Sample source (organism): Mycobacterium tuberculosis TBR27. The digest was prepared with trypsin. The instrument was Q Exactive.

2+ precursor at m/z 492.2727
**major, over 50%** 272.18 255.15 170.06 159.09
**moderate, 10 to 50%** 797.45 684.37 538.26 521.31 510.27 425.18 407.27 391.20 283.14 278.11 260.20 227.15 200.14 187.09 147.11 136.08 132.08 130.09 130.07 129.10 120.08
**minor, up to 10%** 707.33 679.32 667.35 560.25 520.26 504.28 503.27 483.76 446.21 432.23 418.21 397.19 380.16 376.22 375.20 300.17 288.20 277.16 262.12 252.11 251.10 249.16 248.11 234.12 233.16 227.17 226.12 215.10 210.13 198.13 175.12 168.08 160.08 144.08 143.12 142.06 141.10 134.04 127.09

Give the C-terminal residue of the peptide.
K, that is, lysine.

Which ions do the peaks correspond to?
147.11,y1
260.20,y2
407.27,y3
521.31,y4
684.37,y5
797.45,y6
300.17,b2
129.10,y1-H2O
130.09,y1-NH3
504.28,y4-NH3
667.35,y5-NH3
560.25,b4-NH3
272.18,a2
483.76,p-NH3^2+
375.20,internal NFI
391.20,internal LYN
425.18,internal YNF
538.26,internal LYNF
120.08,F immonium
136.08,Y immonium
159.09,W immonium

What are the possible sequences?
WLYNFIK 99%

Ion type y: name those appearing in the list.
y1, y2, y3, y4, y5 and y6.

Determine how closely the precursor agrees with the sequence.
Taking 492.2711 as the calculated m/z, the error equals +3.3 ppm.

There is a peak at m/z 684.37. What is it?
m/z 684.37 is y5: the last 5 residues (YNFIK), charge 1+.